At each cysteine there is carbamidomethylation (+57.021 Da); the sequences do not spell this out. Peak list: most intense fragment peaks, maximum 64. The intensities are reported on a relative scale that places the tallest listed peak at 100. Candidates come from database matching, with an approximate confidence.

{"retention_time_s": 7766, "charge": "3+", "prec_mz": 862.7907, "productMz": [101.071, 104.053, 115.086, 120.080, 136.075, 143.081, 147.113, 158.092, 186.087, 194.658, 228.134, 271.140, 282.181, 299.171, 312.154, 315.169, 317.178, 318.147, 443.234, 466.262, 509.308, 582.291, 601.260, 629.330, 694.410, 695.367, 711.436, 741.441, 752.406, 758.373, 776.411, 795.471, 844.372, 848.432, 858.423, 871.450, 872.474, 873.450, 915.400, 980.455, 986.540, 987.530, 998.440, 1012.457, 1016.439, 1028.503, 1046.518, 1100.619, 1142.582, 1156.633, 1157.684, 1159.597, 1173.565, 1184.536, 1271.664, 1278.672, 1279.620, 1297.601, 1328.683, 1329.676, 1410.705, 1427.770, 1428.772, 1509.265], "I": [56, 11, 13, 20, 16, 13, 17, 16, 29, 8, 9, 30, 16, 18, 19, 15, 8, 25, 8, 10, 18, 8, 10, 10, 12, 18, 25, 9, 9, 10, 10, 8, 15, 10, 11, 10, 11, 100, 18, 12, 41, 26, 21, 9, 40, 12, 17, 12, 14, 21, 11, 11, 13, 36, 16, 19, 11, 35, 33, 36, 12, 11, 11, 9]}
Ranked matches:
* AAQPDVIYSTIVGDGIIPFYTAFK | near certain
Calculated monoisotopic mass: 2585.3417 Da; Mass error: +3.3 ppm; Share of listed intensity explained: 52%; Backbone bonds with an ion: 16 of 23; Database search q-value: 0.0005; Neutral mass: 2585.350 Da
Fragment annotation: Q immonium 101.071; a2 115.086; F immonium 120.080; Y immonium 136.075; b2 143.081; y1 147.113; b3 271.140; internal-PDV 312.154; y5++ 315.169; y4 466.262; b6 582.291; y5 629.330; b7 695.367; y6-H2O 758.373; y6 776.411; b8 858.423; y7 873.450; y8 986.540; b10-H2O 1028.503; b10 1046.518; b11-NH3 1142.582; y10 1156.633; b11 1159.597; y11 1271.664; y12 1328.683; y12 iso1 1329.676; y13-NH3 1410.705; y13 1427.770; y13 iso1 1428.772

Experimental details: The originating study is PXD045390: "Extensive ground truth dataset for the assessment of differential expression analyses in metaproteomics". The proteins had been digested by trypsin. Acquisition details: instrument Orbitrap Exploris 480, fragmentation HCD.